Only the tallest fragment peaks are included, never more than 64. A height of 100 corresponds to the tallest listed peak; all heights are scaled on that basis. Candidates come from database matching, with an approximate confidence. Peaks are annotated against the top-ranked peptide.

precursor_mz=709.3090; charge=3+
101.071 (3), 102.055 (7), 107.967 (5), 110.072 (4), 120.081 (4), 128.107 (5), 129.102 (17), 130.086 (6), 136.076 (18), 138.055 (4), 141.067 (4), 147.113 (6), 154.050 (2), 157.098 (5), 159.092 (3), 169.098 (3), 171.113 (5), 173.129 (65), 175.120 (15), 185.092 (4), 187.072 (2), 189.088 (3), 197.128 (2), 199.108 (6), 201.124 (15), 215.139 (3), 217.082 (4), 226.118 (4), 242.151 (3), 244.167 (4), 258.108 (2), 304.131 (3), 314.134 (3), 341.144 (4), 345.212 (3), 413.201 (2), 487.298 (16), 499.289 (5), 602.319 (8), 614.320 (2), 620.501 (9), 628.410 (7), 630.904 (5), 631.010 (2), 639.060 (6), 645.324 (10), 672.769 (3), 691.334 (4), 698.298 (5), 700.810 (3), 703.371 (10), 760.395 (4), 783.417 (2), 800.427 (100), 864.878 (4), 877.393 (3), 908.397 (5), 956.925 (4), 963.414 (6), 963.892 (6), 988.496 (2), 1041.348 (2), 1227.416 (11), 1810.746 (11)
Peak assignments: 175.120 [y1 +R], 487.298 [y4 +QAI], 602.319 [y5 +D], 703.371 [y6 +T], 800.427 [y7 +P], 877.393 [y16^2], 1810.746 [y17 +G], 963.414 [y18^2 +D], 201.124 [b2 +SI], 1041.348 [b10], 1227.416 [b12 +EG], 173.129 [a2], 129.102 [internal-GV-CO], 157.098 [internal-GV], 171.113 [internal-PT-CO], 187.072 [internal-EG], 189.088 [internal-TD-CO], 197.128 [internal-VP], 199.108 [internal-PT], 217.082 [internal-TD], 314.134 [internal-PTD], 413.201 [internal-VPTD], 101.071 [immonium Q], 102.055 [immonium E]
Peptide: SIDGTADDEDEGVPTDQAIR and a sodium ion in place of a proton (+21.982 Da), position not fixed by the fragments
How sure: highly likely, 90%
Source protein: Sister chromatid cohesion protein PDS5 homolog B (PDS5B, Q9NTI5)
Protein positions: 628-647

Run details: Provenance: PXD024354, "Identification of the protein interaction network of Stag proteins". Taxon: Homo sapiens. Recorded for this sample: strain: HCT116 RAD21-mAID-mClover OsTIR1; material: chromatin-bound protein immunoprecipitate. Enzyme used for proteolysis: trypsin. The spectra were recorded on Q Exactive. These are deconvoluted peaks, so an ion of higher charge, the precursor included, can appear at its 1+ m/z.